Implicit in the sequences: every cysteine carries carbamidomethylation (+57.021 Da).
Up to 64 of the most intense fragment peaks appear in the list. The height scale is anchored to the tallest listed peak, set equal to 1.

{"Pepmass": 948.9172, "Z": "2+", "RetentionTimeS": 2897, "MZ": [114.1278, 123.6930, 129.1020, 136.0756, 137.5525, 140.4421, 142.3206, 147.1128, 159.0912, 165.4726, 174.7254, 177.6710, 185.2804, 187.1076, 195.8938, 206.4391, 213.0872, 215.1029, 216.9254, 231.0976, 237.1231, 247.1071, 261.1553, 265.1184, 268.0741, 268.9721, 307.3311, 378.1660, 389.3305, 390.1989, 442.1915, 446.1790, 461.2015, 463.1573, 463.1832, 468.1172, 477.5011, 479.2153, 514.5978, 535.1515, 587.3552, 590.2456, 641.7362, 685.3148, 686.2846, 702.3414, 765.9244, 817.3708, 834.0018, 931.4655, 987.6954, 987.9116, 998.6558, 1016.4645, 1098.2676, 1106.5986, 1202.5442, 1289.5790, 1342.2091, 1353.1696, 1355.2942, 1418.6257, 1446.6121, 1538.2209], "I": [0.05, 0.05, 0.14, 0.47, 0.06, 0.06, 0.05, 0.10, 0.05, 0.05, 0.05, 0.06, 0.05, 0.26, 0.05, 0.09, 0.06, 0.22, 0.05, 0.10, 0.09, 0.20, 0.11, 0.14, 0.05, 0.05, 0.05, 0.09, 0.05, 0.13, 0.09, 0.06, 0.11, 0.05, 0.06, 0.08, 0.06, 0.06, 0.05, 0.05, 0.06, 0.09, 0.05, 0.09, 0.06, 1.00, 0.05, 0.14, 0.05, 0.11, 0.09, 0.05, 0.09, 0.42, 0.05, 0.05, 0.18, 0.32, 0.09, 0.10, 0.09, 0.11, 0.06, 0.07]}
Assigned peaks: 147.1128 is y1 +K, 261.1553 is y2 +N, 390.1989 is y3 +E, 702.3414 is y6 +PSQ, 817.3708 is y7 +D, 1016.4645 is y9 +AQ, 1202.5442 is y10 +W, 1289.5790 is y11 +S, 1418.6257 is y12 +E, 215.1029 is b2 +DV, 378.1660 is b3 +Y, 479.2153 is b4 +T, 129.1020 is y1-H2O, 685.3148 is y6-NH3, 461.2015 is b4-H2O, 590.2456 is b5-H2O, 187.1076 is a2, 213.0872 is int DP, 231.0976 is int TE, 237.1231 is int YT-CO, 247.1071 is int YT-H2O, 265.1184 is int YT, 442.1915 is int PSQE, 136.0756 is imm(Y), 159.0912 is imm(W)
Proposed peptides:
1. DVYTESWAQDPSQENK: almost certain, 99%
Mods: none | Theoretical neutral mass: 1895.8174 Da | Share of listed intensity explained: 66% | Backbone bonds with an ion: 11 of 15 | Organism: Homo sapiens | Observed mass: 1895.820 Da | Residues whose order the peaks leave open: D1-V2, A8-Q9, P11-Q13

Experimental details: Sample from Homo sapiens. The sample: clinical group: histologically normal; time: adult; material: pancreas; extract: basic reversed-phase peptide fractionation; method: basic reversed-phase fractionation, LTQ Orbitrap Elite; fraction: 20. The fragments were produced by HCD.